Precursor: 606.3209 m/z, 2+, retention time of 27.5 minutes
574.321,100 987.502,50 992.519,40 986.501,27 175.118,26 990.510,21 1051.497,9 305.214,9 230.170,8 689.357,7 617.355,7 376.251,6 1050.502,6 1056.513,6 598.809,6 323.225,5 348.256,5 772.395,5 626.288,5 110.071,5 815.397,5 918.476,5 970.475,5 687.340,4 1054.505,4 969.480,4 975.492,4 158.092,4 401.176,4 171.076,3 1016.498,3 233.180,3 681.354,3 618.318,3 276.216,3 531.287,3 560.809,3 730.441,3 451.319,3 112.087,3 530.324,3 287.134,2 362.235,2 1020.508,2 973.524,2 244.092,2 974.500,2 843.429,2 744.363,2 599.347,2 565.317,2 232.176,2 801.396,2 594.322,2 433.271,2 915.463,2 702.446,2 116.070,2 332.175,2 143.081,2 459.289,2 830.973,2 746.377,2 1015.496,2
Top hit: [TMTpro]-AM[Oxidation]ASINER (80%)
What each peak is:
175.118	y1
531.287	y4
618.318	y5
689.357	y6
376.251	b1
594.322	b3
681.354	b4
158.092	y1-NH3
287.134	y2-NH3
401.176	y3-NH3
772.395	y7-CH4SO
459.289	b2-CH4SO
530.324	b3-CH4SO
617.355	b4-CH4SO
730.441	b5-CH4SO
973.524	b7-CH4SO
348.256	a1
574.321	prec-CH4SO²⁺
112.087	R-NH3 immonium
305.214	tag ion

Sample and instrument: Origin (species): Homo sapiens. The peptides result from digestion with trypsin. The spectra come from Orbitrap Exploris 480, and fragmentation was by HCD.